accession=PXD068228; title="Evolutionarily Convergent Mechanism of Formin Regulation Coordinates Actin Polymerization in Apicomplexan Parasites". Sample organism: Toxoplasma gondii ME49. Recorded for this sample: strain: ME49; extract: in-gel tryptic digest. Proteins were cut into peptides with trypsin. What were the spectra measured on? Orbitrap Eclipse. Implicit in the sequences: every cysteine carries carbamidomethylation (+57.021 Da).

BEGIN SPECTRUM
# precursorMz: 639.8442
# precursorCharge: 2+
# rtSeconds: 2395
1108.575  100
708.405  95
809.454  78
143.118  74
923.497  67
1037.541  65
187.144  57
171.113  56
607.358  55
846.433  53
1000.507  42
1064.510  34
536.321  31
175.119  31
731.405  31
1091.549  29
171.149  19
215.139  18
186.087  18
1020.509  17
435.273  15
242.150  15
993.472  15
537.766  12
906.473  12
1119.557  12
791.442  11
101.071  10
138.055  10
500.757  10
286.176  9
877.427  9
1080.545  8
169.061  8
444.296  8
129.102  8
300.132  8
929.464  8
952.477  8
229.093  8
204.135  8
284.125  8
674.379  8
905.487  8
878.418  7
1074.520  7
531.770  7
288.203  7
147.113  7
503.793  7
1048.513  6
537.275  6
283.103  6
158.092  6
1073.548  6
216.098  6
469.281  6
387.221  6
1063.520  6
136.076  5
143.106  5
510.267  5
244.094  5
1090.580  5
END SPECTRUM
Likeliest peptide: AVANNTTATFIR
Probability correct: 0.99
Also possible: none
Modifications: none
Theoretical neutral mass: 1277.6728 Da
Share of listed intensity explained: 61%
Cleavages seen: 10 of 11
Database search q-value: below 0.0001
Species: Toxoplasma gondii
Stretches of unproven order: A1-V2
Ion assignments: 175.119 y1 | 288.203 y2 | 435.273 y3 | 536.321 y4 | 607.358 y5 | 708.405 y6 | 809.454 y7 | 923.497 y8 | 1037.541 y9 | 1108.575 y10 | 171.113 b2 | 242.150 b3 | 158.092 y1-NH3 | 791.442 y7-H2O | 905.487 y8-H2O | 906.473 y8-NH3 | 1020.509 y9-NH3 | 510.267 y9-H2O++ | 1091.549 y10-NH3 | 143.118 a2 | 186.087 AN internal | 216.098 NT internal | 229.093 NN internal | 300.132 ANN internal